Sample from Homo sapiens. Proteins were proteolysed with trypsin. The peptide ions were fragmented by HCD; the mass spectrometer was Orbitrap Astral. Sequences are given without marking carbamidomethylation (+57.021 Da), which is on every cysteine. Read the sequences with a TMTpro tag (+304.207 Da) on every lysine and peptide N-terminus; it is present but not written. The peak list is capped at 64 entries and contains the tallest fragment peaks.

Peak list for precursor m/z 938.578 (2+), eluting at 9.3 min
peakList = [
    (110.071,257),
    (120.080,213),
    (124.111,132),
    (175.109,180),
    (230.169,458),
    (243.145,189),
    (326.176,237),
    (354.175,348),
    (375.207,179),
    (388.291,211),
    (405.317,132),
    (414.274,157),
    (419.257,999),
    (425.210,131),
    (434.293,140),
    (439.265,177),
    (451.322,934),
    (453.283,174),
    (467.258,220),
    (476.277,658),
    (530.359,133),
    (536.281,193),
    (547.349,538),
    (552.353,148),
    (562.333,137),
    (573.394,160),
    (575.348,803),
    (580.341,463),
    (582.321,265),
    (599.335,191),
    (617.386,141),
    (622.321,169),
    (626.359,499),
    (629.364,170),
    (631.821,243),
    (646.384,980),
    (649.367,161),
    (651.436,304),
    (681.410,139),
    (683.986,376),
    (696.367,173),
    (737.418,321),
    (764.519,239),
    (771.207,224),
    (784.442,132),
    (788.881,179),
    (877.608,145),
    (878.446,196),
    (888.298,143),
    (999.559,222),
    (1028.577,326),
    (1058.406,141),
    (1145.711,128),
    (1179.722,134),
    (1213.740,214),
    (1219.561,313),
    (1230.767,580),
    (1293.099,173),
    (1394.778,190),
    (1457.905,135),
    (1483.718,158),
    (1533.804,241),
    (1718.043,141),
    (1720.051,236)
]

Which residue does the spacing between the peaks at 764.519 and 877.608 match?
Difference 113.089, in line with leucine or isoleucine (L/I) (residue mass 113.084).

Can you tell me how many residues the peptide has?
Its length is 13 residues.

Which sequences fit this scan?
  NGVAPGAQILSIK - confident

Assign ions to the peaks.
354.175 [PGAQ internal], 419.257 [b1], 434.293 [y1-17], 451.322 [y1], 467.258 [PGAQI internal], 476.277 [b2], 547.349 [a3], 575.348 [b3], 580.341 [PGAQIL internal], 629.364 [b4-17], 646.384 [b4], 651.436 [y3], 764.519 [y4], 877.608 [y5], 999.559 [b8], 1213.740 [y9-17], 1230.767 [y9], 1457.905 [y12]

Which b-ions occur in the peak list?
b1, b2, b3, b4 and b8.

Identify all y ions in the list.
y1, y3, y4, y5, y9 and y12.

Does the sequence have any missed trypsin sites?
No, none.